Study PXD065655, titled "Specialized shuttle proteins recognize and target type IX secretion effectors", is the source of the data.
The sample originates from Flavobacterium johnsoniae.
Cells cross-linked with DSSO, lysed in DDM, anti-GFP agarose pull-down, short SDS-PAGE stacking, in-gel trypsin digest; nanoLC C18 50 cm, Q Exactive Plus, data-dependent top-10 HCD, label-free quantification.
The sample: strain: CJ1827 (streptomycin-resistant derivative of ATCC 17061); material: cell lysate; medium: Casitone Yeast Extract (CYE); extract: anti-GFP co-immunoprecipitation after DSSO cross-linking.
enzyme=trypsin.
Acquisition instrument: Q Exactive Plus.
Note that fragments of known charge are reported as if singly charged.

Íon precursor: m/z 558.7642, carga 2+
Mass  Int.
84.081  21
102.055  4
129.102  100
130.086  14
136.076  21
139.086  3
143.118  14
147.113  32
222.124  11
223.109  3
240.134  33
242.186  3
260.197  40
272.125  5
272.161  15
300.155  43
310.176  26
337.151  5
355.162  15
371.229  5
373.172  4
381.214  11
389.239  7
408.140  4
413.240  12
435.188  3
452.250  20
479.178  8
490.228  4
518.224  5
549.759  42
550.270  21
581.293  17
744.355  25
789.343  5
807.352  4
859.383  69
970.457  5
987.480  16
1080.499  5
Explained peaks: y1 (147.113); y2 (310.176); y3 (381.214); y4 (452.250); y5 (581.293); y6 (744.355); y7 (859.383); y8 (987.480); b3 (373.172); b7 (807.352); y1-H2O (129.102); y1-NH3 (130.086); y8-NH3 (970.457); b2-H2O (240.134); b3-H2O (355.162); b4-H2O (518.224); b7-H2O (789.343); a1 (102.055); p-H2O^2 (549.759); EAA internal (272.125); DYE internal (408.140); YEAA internal (435.188); DYEA internal (479.178); Imm-K-NH3 (84.081); Imm-Y (136.076)
Peptide: EKDYEAAYK
Probability correct: 99%
Modifications: none | Chemical formula: C50H73N11O18 | Theoretical neutral mass: 1115.5135 Da | Explained intensity: 73% | Backbone bonds with an ion: 8 of 8 | Source protein: Uncharacterized protein (SAMN05444388_103401, A0A1M5LAX0) | Residues: 114-122 | Species: Flavobacterium johnsoniae